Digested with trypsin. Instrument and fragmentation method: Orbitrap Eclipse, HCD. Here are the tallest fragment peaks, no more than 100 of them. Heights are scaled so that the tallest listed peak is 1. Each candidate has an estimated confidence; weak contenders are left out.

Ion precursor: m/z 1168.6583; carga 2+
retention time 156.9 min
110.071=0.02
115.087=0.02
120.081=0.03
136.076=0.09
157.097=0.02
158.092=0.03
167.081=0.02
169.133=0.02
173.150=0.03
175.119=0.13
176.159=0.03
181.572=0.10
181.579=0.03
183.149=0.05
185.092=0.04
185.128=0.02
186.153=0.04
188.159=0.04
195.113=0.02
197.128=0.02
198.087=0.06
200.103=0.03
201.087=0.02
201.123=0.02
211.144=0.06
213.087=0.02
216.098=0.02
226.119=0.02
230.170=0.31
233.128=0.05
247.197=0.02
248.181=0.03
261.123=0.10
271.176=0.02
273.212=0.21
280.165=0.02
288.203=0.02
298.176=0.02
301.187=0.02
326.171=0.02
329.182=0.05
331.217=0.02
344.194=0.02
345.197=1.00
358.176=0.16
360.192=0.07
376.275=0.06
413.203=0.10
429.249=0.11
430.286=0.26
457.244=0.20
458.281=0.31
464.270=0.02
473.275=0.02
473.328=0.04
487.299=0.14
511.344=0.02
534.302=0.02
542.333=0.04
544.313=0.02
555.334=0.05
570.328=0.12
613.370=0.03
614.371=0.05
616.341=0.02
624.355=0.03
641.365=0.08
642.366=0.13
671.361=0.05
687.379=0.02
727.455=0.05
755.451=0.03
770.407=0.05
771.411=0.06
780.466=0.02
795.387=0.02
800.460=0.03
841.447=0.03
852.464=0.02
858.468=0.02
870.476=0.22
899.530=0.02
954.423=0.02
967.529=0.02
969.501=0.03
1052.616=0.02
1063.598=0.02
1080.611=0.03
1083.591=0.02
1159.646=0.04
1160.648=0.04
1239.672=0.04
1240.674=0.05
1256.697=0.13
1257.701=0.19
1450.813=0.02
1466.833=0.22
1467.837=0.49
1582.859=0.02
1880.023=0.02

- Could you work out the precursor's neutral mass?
  2335.302 Da, which is the difference m/z − 1.00728 multiplied by 2.

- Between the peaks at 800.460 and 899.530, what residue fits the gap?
  The distance between the peaks is 99.070, which fits the residue mass of valine (V), 99.068.

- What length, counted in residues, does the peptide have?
  Peptide length = 19 residues.

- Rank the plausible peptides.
  (tmt)-DLPSLDPLPPYVLAEAQLR - 99%

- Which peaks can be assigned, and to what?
  y1+ 175.119
y2+ 288.203
y4+ 487.299
y5+ 616.341
y6+ 687.379
y7+ 800.460
y8+ 899.530
y10+ 1159.646
y11+ 1256.697
y13+ 1466.833
b1+ 345.197
b2+ 458.281
b3+ 555.334
b4+ 642.366
b5+ 755.451
b6+ 870.476
b7+ 967.529
b8+ 1080.611
y1-NH3+ 158.092
y2-NH3+ 271.176
y11-NH3+ 1239.672
b4-H2O+ 624.355
b6-H2O+ 852.464
a2+ 430.286
a4+ 614.371
a5+ 727.455
a8+ 1052.616
internal PS-CO 157.097
internal PS-H2O 167.081
internal LP-CO 183.149
internal PS 185.092
internal LA 185.128
internal PP 195.113
internal AQ 200.103
internal AE 201.087
internal SL 201.123
internal LP 211.144
internal DP 213.087
internal PY-CO 233.128
internal PY 261.123
internal LPS-H2O 280.165
internal LPS 298.176
internal LDP 326.171
internal PPY 358.176
internal PYV 360.192
internal PSLD 413.203
internal PPYV 457.244
internal PYVL 473.275
internal PYVLA 544.313
internal PPYVL 570.328
internal PPYVLA 641.365
imm Y 136.076
tag ion 230.170
y10+ 13C 1160.648
y11-NH3+ 13C 1240.674
y11+ 13C 1257.701

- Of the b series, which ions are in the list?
  b1, b2, b3, b4, b5, b6, b7 and b8.

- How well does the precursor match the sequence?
  Expected m/z 1168.6568; deviation +1.3 ppm.

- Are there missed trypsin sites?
  Zero missed sites.

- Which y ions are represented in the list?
  y1, y2, y4, y5, y6, y7, y8, y10, y11 and y13.